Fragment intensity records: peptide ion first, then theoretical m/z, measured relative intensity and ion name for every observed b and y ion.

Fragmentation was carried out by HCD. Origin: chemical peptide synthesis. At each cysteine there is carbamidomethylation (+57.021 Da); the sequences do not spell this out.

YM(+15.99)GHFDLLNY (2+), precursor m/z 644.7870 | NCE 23
182.0812/38.0 y1
296.1241/72.0 y2
311.1060/3.0 b2
409.2082/7.0 y3
440.6866/6.0 b7^2+
497.2286/14.0 b8^2+
505.1864/2.0 b4
554.2501/74.0 b9^2+
652.2548/5.0 b5
767.2817/6.0 b6
880.3658/33.0 b7
978.4680/7.0 y8
993.4499/100.0 b8
1107.4928/27.0 b9
1125.5034/4.0 y9

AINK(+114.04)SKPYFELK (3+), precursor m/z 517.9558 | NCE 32
147.1128/18.0 y1
185.1284/22.0 b2
260.1969/31.0 y2
299.1714/3.0 b3
389.2395/6.0 y3
398.7156/15.0 y6^2+
462.7631/2.0 y7^2+
506.2791/3.0 y8^2+
536.3079/12.0 y4
541.3093/3.0 b4
627.3481/28.0 y9^2+
628.3413/6.0 b5
646.8353/2.0 b10^2+
684.3695/100.0 y10^2+
699.3712/9.0 y5
740.9116/12.0 y11^2+
796.4240/55.0 y6
924.5189/6.0 y7
1011.5510/20.0 y8
1253.6888/1.0 y9

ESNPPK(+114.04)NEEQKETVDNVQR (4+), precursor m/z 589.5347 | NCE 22
175.1190/3.0 y1
217.0819/6.0 b2
303.1775/26.0 y2
316.1616/13.0 y5^2+
331.1248/4.0 b3
365.6957/6.0 y6^2+
402.2459/9.0 y3
516.2889/12.0 y4
608.8177/6.0 y10^2+
631.3158/30.0 y5
643.3204/30.0 y15^3+
673.3389/17.0 y11^2+
675.6714/100.0 y16^3+
713.6857/21.0 y17^3+
737.8602/10.0 y12^2+
794.8817/16.0 y13^2+
977.4429/6.0 b16^2+